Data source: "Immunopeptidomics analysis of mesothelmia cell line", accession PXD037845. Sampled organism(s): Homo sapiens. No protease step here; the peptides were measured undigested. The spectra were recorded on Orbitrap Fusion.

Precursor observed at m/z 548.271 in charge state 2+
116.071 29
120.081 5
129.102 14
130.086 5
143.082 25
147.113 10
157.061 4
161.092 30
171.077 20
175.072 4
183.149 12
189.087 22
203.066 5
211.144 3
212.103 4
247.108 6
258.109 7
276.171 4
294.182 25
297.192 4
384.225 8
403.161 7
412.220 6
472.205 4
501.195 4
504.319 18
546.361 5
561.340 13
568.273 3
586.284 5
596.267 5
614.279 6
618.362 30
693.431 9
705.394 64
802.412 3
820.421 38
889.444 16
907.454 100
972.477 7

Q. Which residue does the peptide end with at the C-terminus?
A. It is lysine (K).

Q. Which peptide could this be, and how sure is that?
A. STSDSGGPIFK
Reliability: 0.99

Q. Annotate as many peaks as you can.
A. y(1) 147.11 | y(2) 294.18 | y(4) 504.32 | y(5) 561.34 | y(6) 618.36 | y(7) 705.39 | y(8) 820.42 | y(9) 907.45 | b(2) 189.09 | y(1)-H2O 129.10 | y(1)-NH3 130.09 | y(2)-H2O 276.17 | y(8)-H2O 802.41 | y(9)-H2O 889.44 | b(2)-H2O 171.08 | b(3)-H2O 258.11 | a(2) 161.09 | internal-SD-CO 175.07 | internal-PI-CO 183.15 | internal-SD 203.07 | internal-PI 211.14 | internal-GGP 212.10 | Imm-F 120.08

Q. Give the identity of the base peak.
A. Peak m/z 907.454 -> y(9): the last 9 residues (SDSGGPIFK), charge 1+.

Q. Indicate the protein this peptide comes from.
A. Laminin subunit alpha-3 (LAMA3, Q16787), residues 2828 to 2838.

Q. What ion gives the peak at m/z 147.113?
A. The peak at m/z 147.113 is the ion y(1), which here means the last residue (K), charge 1+.

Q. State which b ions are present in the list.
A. b2.